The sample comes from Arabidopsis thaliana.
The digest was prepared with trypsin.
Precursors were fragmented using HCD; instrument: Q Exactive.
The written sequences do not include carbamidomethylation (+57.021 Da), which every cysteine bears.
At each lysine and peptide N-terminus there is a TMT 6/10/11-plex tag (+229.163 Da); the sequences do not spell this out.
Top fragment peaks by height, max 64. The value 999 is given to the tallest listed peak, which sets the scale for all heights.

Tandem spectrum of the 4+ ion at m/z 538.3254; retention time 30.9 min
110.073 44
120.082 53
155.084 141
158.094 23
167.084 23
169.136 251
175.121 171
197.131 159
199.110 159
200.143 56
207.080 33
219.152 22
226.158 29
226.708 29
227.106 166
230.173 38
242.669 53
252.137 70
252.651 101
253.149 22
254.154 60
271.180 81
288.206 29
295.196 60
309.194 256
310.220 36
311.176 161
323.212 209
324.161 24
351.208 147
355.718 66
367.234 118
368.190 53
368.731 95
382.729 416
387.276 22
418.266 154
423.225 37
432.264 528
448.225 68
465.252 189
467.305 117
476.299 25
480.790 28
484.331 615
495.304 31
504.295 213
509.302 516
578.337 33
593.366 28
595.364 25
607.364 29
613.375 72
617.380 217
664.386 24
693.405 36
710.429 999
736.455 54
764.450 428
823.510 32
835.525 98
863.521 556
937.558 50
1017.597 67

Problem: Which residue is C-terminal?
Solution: Arginine, symbol R.

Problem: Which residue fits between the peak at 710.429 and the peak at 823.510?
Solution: Observed difference: 113.081. Matching residue: leucine or isoleucine (L/I). Residue mass: 113.084.

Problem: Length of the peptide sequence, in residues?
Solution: Number of residues: 17.

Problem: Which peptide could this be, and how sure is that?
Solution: HHLFVPGPVNIPEPVIR [99%]

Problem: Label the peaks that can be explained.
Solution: {"y_1": 175.121, "y_2": 288.206, "y_3": 387.276, "y_4": 484.331, "y_4^2": 242.669, "y_5": 613.375, "y_6": 710.429, "y_6^2": 355.718, "y_7": 823.510, "y_8": 937.558, "b_1": 367.234, "b_2": 504.295, "b_2^2": 252.651, "b_3": 617.380, "b_3^2": 309.194, "b_4": 764.450, "b_4^2": 382.729, "b_5": 863.521, "b_5^2": 432.264, "b_6^2": 480.790, "b_7": 1017.597, "b_7^2": 509.302, "b_9^2": 607.364, "b_10^2": 664.386, "y_1-17": 158.094, "y_2-17": 271.180, "y_4-17": 467.305, "y_6-17": 693.405, "a_2": 476.299, "a_4": 736.455, "a_5": 835.525, "internal PG": 155.084, "internal VP-28": 169.136, "internal VP": 197.131, "internal PE-28": 199.110, "internal PE": 227.106, "internal PGP": 252.137, "internal VPG": 254.154, "internal PVI": 310.220, "internal PVN": 311.176, "internal PEP": 324.161, "internal VPGP": 351.208, "internal PEPV": 423.225, "internal PGPVN": 465.252, "internal PGPVNI": 578.337, "Imm-H": 110.073, "Imm-F": 120.082, "intact tag": 230.173, "b_2^2 iso1": 253.149}

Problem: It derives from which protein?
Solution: Serine--glyoxylate aminotransferase (AGT1, Q56YA5), residues 10 to 26; the same sequence is also encoded elsewhere (other genes: 1).

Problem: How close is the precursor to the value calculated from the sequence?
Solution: Theoretical m/z 538.3164; mass error +16.8 ppm.